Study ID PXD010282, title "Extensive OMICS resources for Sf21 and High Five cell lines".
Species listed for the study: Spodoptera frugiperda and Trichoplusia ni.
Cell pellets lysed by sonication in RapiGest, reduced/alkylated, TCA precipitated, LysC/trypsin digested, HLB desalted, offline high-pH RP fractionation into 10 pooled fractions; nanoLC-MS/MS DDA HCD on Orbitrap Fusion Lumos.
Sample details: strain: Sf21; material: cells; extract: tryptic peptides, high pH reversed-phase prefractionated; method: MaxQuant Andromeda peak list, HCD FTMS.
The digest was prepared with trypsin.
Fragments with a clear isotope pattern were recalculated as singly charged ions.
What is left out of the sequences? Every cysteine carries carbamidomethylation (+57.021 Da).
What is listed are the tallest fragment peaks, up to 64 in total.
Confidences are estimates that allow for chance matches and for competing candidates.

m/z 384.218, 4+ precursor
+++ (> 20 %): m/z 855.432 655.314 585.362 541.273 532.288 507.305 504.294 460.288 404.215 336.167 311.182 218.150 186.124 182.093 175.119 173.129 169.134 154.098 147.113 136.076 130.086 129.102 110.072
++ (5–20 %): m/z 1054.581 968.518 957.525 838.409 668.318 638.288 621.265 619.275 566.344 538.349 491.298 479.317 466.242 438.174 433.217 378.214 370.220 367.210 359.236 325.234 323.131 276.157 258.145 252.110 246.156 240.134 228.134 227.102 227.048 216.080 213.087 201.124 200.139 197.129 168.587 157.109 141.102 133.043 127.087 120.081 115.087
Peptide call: NVRPVLSLNHGEAK 99%
Calculated monoisotopic mass: 1532.8423 Da
Share of listed intensity explained: 45%
Bonds covered: 8 of 13
Protein match: NADH dehydrogenase [ubiquinone] 1 alpha subcomplex subunit 6 (LOC118268969, A0A2H1VYZ0)
Protein positions: 13-26
Measured neutral mass: 1532.843 Da
Explained peaks:
110.072 → Imm-H
129.102 → y1-H2O
130.086 → y1-NH3
147.113 → y1
186.124 → a2
200.139 → y2-H2O
201.124 → y2-NH3
218.150 → y2
370.220 → b3
404.215 → y4
438.174 → NHGE internal
538.349 → a5
541.273 → y5
566.344 → b5
638.288 → y6-NH3
655.314 → y6
838.409 → y8-NH3
855.432 → y8
968.518 → y9